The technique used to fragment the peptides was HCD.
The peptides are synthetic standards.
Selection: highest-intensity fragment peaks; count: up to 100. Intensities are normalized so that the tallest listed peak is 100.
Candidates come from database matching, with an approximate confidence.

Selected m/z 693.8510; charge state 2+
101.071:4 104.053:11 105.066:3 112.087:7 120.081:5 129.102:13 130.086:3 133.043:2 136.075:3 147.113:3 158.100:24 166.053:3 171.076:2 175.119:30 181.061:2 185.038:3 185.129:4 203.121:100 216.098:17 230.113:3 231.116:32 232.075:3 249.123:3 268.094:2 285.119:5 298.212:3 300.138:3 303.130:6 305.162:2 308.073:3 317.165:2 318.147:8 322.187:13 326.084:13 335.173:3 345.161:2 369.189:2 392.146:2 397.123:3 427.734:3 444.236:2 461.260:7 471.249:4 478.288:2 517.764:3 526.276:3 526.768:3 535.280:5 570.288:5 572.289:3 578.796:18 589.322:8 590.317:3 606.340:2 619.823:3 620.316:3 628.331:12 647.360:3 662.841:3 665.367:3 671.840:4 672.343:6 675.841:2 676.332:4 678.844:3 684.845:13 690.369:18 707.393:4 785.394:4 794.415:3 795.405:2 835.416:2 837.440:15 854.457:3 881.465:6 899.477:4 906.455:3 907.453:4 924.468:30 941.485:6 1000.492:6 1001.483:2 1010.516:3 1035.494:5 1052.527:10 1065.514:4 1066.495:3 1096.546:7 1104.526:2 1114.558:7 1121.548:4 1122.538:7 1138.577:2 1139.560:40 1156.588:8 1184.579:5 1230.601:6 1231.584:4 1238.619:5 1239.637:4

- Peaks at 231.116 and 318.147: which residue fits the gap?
  The step is 87.031; serine (S) has residue mass 87.032 and matches it.

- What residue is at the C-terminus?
  Arginine (R).

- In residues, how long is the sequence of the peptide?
  Peptide length = 11 residues.

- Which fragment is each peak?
  101.07 = imm. Q | 104.05 = imm. M | 112.09 = imm. R-NH3 | 120.08 = imm. F | 175.12 = y1 | 203.12 = a2 | 216.10 = int SQ | 230.11 = int TQ | 231.12 = b2 | 249.12 = int FT | 285.12 = int SQS-H2O | 300.14 = b3-H2O | 303.13 = int SQS | 305.16 = y2-NH3 | 318.15 = b3 | 322.19 = y2 | 427.73 = y6 2+ | 461.26 = y3-NH3 | 471.25 = y7 2+ | 478.29 = y3 | 526.28 = y8-H2O 2+ | 526.77 = y8-NH3 2+ | 535.28 = y8 2+ | 570.29 = y9-NH3 2+ | 578.80 = y9 2+ | 589.32 = y4-NH3 | 606.34 = y4 | 619.82 = y10-NH3 2+ | 628.33 = y10 2+ | 684.85 = parent-H2O 2+ | 690.37 = y5-NH3 | 707.39 = y5 | 837.44 = y6-NH3 | 854.46 = y6 | 924.47 = y7-NH3 | 941.49 = y7 | 1052.53 = y8-NH3 | 1065.51 = b9 | 1138.58 = y9-H2O | 1139.56 = y9-NH3 | 1156.59 = y9 | 1238.62 = y10-NH3

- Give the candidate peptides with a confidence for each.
  MVSQSFTQRFR
Match probability: 0.99

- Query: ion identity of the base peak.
  The peak at m/z 203.121 is the ion a2, which here means the first 2 residues (MV), charge 1+, minus CO.

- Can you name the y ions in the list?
  y1, y2, y3, y4, y5, y6, y7, y8, y9 and y10.